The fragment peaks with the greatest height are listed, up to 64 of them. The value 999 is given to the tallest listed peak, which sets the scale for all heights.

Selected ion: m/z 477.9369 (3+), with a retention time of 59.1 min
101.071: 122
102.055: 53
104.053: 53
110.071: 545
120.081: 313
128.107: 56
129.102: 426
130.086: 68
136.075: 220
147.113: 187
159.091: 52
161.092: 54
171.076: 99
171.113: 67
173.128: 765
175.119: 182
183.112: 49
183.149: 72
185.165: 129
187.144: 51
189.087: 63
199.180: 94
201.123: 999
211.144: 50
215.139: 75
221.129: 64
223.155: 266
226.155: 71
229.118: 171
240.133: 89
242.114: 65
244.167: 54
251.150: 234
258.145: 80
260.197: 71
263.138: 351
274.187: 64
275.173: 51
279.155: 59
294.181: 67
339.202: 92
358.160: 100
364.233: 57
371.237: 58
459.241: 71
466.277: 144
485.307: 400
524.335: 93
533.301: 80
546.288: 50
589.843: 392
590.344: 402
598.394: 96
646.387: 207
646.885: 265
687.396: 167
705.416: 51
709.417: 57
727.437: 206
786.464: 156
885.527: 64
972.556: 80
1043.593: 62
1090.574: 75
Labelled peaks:
mz,ion
175.12,y1 +R
274.19,y2 +V
524.34,y4 +HL
687.40,y5 +Y
786.46,y6 +V
885.53,y7 +V
972.56,y8 +S
1043.59,y9 +A
201.12,b2 +TV
183.11,b2-H2O
173.13,a2
240.13,ASV-H2O internal
258.15,ASV internal
110.07,imm H
136.08,imm Y
Leading candidate: TVTSASVVYHLVR
Reliability: 99%
Other possibilities: nothing close
Mods: none
Molecular formula: C64H106N18O19
Mass error: +0.5 ppm
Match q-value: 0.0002
Residues the ladder does not order: T1-V2, T3-S4, H10-L11

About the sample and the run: The peptides come from proteins digested with trypsin. Instrument and fragmentation method: Q Exactive HF-X, HCD.